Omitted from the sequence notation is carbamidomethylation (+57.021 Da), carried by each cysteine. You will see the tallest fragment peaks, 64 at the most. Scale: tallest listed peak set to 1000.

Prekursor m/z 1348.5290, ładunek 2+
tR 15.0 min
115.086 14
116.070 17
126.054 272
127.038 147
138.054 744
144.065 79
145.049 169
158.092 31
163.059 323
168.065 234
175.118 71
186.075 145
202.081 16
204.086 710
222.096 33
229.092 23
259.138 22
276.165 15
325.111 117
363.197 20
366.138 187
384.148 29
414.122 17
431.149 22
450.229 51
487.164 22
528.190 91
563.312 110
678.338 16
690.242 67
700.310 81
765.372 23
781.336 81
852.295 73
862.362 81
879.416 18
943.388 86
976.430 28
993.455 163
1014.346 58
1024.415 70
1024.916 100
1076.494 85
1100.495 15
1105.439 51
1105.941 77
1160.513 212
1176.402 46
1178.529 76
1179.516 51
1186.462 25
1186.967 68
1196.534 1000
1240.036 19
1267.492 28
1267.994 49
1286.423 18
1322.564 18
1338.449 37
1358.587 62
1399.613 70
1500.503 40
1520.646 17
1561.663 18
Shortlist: {"N[Glycan:HexNAc2Hex8]NSDISSTR": "90%"}
PTMs: an N-glycan of composition HexNAc2Hex8 on N1 | Chemical formula: C101H170N16O68 | Monoisotopic mass: 2695.0336 Da | Explained intensity: 63% | Bonds covered: 8 of 8 | Measured neutral mass: 2695.043 Da | Order not shown by the fragments: none
Assignments:
| m/z | ion |
|---|---|
| 138.054 | HexNAc fragment oxonium |
| 144.065 | HexNAc fragment oxonium |
| 158.092 | y1-NH3 |
| 168.065 | HexNAc-2H2O oxonium |
| 175.118 | y1 |
| 186.075 | HexNAc-H2O oxonium |
| 202.081 | int NS |
| 204.086 | HexNAc oxonium |
| 229.092 | b2 |
| 259.138 | y2-NH3 |
| 276.165 | y2 |
| 363.197 | y3 |
| 366.138 | HexHexNAc oxonium |
| 414.122 | b4-NH3 |
| 431.149 | b4 |
| 450.229 | y4 |
| 528.190 | Hex2HexNAc oxonium |
| 563.312 | y5 |
| 678.338 | y6 |
| 700.310 | Y2²⁺ |
| 765.372 | y7 |
| 781.336 | Y3²⁺ |
| 862.362 | Y4²⁺ |
| 879.416 | y8 |
| 943.388 | Y5²⁺ |
| 993.455 | Y0 |
| 1196.534 | Y1 |
| 1399.613 | Y2 |
| 1561.663 | Y3 |

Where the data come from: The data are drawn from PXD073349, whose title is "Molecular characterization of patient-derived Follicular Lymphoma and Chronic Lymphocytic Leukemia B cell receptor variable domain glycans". The analysed material came from Homo sapiens. The study characterises N-glycans occupying variable domain glycosylation sites of B cell receptors from patient-derived follicular lymphoma tumours, with chronic lymphocytic leukemia B cell clones as comparators. Immunoglobulins (IgG and IgM BCRs) were separated on gels and bands were digested and analysed by glycopeptide LC-MS; molecular dynamics relates glycan processing to site accessibility. Experimental condition: material: B cell receptor immunoglobulin (gel band); isotype: IgM. The enzyme used for digestion was trypsin. Acquired on Orbitrap Exploris 480.